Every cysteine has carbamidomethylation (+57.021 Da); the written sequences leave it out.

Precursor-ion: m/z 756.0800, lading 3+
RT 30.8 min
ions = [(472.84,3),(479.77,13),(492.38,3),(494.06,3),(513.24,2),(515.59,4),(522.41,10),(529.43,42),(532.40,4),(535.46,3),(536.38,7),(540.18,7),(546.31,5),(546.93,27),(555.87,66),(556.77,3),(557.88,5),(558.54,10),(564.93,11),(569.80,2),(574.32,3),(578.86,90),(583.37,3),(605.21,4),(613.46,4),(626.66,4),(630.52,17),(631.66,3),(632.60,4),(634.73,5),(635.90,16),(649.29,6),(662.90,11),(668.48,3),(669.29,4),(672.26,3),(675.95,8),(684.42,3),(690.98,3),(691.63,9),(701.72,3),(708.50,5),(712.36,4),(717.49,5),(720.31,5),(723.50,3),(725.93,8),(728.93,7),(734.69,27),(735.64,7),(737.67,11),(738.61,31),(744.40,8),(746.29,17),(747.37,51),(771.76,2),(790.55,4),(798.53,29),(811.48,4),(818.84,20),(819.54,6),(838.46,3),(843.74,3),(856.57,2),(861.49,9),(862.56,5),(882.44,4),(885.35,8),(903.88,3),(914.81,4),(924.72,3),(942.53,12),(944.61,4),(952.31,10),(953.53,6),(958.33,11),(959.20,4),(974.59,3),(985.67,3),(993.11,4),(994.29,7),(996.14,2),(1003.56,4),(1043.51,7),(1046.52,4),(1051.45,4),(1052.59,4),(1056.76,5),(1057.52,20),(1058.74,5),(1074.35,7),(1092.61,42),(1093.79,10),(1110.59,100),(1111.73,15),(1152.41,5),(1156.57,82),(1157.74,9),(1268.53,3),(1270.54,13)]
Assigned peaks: 479.77: b8++; 529.43: b9++; 546.93: y12-H2O++; 555.87: y12++; 578.86: b10++; 583.37: b5; 630.52: y6; 631.66: y6 iso1; 662.90: b12++; 691.63: b13++; 712.36: b6; 725.93: b14-H2O++; 798.53: y8; 811.48: b7; 818.84: b16++; 942.53: y10; 958.33: b8; 959.20: b8 iso1; 1057.52: b9; 1110.59: y12; 1111.73: y12 iso1; 1156.57: b10; 1157.74: b10 iso1
First choice: RLEAIEVM[+15.9949]VVPAGSPAPGSTIR
Conf.: confident, 99%
Mods: oxidation on M8
Molecular formula: C98H168N28O31S
Precursor mass error: +1.4 ppm
Bond coverage: 10 of 21
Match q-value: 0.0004
Observed mass: 2265.218 Da
Peptide ends: one end was not made by the enzyme
Order taken from the database: R1-I5, P11-A12, P15-A16, P17-R22

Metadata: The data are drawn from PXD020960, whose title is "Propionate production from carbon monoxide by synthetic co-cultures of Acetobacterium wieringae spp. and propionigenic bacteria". The study covers Acetobacterium wieringae and Anaerotignum neopropionicum DSM 3847. Conditions of this sample: strain: Acetobacterium wieringae strain JM + Anaerotignum neopropionicum DSM 3847; material: cell pellet; treatment: carbon monoxide with 20 mM acetate; medium: basal medium with 1 mM formate, 0.1 g/L yeast extract, 20 mM acetate, CO/N2/CO2 (50:30:20) headspace; time: day 15; extract: SDS lysate, in-gel trypsin digest; fraction: gel slice 1. Proteins were subjected to digestion with trypsin. These are CID spectra acquired on LTQ Orbitrap. Low-resolution MS/MS; allow 0.5 m/z on fragment masses.